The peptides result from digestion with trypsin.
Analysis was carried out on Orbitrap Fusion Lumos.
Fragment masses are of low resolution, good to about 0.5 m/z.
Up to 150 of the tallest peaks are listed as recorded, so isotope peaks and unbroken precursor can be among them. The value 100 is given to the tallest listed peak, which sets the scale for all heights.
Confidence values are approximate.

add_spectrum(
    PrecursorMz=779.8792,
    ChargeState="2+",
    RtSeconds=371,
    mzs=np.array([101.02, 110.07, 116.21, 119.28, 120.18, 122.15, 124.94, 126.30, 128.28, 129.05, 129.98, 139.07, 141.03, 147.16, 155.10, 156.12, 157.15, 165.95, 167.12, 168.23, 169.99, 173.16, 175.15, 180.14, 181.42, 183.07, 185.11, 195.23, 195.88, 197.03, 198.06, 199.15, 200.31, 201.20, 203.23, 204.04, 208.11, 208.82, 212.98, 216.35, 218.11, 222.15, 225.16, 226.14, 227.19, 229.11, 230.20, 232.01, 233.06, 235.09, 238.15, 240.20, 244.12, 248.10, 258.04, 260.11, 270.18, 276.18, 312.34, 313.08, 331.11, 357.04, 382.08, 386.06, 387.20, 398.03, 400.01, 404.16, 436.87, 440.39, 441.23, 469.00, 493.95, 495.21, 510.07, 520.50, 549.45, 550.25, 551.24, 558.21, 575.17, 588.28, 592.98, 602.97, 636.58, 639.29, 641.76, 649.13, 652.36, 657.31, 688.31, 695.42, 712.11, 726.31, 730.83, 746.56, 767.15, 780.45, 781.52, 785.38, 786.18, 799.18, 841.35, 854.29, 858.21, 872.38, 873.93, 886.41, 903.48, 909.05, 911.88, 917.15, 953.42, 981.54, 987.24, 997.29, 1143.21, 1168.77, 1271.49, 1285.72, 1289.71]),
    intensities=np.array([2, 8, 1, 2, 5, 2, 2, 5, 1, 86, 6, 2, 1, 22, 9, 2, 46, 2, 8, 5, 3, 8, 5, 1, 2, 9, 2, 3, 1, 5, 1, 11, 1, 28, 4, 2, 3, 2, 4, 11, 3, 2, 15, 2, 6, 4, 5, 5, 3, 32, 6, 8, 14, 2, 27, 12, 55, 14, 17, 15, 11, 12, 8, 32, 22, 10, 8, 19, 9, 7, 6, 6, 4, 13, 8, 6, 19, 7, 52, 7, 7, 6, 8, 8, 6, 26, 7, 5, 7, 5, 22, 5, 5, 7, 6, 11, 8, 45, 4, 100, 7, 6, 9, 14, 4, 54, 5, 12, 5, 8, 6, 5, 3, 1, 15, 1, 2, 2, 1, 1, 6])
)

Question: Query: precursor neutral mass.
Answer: It comes to 1557.744 Da, via (m/z − 1.00728) × 2.

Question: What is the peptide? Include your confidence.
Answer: GVLSSQDSPHFQEK
Probability correct: 0.99

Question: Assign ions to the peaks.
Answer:
mz,ion
110.07,imm. H
120.18,imm. F
129.05,a2
139.07,b2-H2O
147.16,y1
157.15,b2
258.04,y2-H2O
270.18,b3
276.18,y2
357.04,b4
404.16,y3
436.87,y7++
549.45,y9-H2O++
551.24,y4
558.21,y9++
592.98,y10-H2O++
688.31,y5
785.38,y6
786.18,y6 isotope
872.38,y7

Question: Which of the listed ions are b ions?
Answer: b2, b3 and b4.

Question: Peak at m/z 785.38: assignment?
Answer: The signal at m/z 785.38 is annotated y6: the last 6 residues (PHFQEK), charge 1+.

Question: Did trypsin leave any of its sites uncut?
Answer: No missed sites.

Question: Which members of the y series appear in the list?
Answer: y1, y2, y3, y4, y5, y6, y7 and y9.